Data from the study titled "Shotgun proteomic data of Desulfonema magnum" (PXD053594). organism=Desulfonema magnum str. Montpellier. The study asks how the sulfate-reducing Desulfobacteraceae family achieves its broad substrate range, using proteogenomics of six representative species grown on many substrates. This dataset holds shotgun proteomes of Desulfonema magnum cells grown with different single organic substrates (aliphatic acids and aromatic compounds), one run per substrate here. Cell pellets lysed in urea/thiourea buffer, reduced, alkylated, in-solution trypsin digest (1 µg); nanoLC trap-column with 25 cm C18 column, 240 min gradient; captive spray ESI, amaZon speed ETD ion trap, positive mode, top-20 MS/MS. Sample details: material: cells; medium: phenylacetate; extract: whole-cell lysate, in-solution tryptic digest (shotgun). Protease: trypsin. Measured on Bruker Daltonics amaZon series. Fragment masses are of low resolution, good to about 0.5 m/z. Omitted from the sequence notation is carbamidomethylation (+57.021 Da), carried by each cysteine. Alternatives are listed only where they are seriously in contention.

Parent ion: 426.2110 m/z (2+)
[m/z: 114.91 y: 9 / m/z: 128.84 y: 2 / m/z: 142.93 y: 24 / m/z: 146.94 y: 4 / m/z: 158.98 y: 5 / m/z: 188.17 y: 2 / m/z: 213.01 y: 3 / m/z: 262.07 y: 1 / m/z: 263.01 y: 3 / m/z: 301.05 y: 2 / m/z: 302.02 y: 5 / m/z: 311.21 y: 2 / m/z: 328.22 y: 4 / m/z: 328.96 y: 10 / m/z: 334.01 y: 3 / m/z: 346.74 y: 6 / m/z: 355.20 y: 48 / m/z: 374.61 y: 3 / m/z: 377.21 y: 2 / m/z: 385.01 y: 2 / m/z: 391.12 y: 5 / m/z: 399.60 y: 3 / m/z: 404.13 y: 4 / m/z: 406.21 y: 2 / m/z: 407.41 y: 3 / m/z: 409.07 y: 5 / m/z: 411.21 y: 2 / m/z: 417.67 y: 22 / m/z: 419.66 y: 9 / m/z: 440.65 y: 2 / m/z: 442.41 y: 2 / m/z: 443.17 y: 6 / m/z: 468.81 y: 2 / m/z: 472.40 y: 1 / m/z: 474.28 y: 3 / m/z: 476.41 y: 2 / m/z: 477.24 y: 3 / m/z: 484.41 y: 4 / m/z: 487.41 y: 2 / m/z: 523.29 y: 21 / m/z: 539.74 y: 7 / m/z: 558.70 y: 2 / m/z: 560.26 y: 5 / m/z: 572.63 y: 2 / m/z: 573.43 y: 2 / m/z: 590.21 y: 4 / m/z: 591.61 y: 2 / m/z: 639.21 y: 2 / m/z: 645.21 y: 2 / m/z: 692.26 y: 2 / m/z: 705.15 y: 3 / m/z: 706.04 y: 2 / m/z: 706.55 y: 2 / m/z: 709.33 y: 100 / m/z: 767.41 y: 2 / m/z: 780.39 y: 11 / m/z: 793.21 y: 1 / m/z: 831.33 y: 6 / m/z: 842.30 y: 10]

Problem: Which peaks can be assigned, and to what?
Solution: 146.94: y(1) +K, 409.07: y(3) +FD, 523.29: y(4) +N, 709.33: y(5) +W, 355.20: y(5)(2+), 780.39: y(6) +A, 142.93: b(2) +AA, 328.96: b(3) +W, 443.17: b(4) +N, 590.21: b(5) +F, 705.15: b(6) +D, 311.21: b(3)-H2O, 114.91: a(2), 301.05: a(3), 158.98: W immonium

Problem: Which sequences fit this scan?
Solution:
1) AAWNFDK - 0.99

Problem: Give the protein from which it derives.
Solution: Acyl-CoA dehydrogenase (acdA4, A0A975BXT1), residues 305 to 311.

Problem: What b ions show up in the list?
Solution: b2, b3, b4, b5 and b6.

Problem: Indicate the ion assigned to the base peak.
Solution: The peak at m/z 709.33 is the ion y(5), which here means the last 5 residues (WNFDK), charge 1+.

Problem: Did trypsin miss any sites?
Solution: No site was missed.